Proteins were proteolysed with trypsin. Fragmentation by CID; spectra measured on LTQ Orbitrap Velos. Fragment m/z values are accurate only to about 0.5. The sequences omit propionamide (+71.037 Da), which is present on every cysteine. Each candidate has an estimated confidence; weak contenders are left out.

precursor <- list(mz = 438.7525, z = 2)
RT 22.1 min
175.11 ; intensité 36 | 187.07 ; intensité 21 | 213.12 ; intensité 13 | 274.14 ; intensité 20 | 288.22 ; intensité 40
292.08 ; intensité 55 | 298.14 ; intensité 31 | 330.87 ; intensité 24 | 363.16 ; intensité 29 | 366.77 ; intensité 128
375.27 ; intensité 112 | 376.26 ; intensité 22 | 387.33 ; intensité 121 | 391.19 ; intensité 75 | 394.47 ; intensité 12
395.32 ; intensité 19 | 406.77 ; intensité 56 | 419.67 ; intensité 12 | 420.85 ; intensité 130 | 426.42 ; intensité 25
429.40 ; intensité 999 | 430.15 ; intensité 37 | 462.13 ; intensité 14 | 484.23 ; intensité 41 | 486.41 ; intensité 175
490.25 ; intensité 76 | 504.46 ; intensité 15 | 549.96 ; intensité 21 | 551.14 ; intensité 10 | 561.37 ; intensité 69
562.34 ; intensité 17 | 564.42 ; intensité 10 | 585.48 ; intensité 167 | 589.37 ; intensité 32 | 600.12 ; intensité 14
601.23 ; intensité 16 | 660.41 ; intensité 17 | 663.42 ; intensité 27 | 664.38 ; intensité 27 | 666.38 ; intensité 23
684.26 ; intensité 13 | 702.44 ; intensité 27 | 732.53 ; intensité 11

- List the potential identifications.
  SGM[Oxidation]VVVIR
Conf.: very strong
Runners-up: none

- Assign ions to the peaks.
    175.11 y1+
  288.22 y2+
  292.08 b3+
  366.77 y6++
  387.33 y3+
  391.19 b4+
  429.40 precursor-H2O++
  486.41 y4+
  490.25 b5+
  561.37 a6+
  585.48 y5+
  589.37 b6+
  702.44 b7+

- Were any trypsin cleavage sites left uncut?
  No, none.

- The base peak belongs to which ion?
  That peak, m/z 429.40, is precursor-H2O++: the whole peptide after loss of water.

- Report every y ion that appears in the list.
  y1, y2, y3, y4, y5 and y6.